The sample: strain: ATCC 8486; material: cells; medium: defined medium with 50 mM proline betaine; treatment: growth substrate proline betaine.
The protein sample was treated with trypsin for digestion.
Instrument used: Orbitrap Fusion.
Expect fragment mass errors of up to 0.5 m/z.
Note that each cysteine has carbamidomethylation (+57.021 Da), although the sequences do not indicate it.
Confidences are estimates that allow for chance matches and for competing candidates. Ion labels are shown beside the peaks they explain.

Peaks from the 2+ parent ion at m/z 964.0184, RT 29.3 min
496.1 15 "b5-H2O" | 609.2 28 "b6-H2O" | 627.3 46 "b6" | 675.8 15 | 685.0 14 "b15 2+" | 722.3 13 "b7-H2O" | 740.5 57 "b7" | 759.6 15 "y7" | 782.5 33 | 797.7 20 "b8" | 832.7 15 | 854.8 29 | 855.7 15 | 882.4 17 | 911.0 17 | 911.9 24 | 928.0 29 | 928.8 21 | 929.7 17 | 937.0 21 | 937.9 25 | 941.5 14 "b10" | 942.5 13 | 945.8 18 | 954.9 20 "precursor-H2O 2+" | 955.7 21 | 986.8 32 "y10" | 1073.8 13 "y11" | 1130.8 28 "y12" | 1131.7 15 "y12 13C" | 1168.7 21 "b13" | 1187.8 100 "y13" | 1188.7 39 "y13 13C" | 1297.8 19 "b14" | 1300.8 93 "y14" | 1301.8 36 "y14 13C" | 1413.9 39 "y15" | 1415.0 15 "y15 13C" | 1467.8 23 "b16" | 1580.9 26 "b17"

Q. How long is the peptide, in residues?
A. Length: 20 residues.

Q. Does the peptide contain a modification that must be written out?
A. No, there is none to report.

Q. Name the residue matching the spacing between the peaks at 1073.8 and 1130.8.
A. Here the gap is 57.0, a match for glycine (G) with its residue mass of 57.0.

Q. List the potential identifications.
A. SMTGHLLGGSGAVEAVITVK
Probability: 0.99
Not ruled out: none in contention

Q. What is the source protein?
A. 3-oxoacyl-[acyl-carrier-protein] synthase 2 (fabF, A0ABT5UJR2), residues 334 to 353 (not unique: other genes encoding it, 1).

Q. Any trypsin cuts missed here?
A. None present.